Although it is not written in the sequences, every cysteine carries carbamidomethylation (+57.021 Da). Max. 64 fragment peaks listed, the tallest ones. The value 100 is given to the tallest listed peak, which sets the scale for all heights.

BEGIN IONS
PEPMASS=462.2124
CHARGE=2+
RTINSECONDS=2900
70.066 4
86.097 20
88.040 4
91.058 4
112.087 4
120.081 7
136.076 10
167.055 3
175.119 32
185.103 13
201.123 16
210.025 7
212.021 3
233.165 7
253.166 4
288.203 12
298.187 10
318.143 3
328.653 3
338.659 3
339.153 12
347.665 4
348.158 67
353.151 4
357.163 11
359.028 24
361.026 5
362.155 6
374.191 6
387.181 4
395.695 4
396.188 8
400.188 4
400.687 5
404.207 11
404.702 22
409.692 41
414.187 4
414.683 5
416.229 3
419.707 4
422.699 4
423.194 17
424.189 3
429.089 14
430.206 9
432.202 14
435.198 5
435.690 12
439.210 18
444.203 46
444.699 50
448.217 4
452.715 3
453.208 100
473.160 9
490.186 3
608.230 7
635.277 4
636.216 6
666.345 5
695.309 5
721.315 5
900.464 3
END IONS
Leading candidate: not identified

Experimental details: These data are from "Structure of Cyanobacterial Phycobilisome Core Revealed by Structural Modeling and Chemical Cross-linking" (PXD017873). The sample was sourced from Synechocystis sp. PCC 6803 substr. GT-S. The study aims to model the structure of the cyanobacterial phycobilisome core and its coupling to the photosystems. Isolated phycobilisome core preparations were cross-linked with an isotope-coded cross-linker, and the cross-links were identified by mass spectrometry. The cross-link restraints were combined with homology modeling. Conditions of this sample: treatment: BS3 chemical cross-linking. Digestion: trypsin. Instrument for these spectra: Q Exactive HF.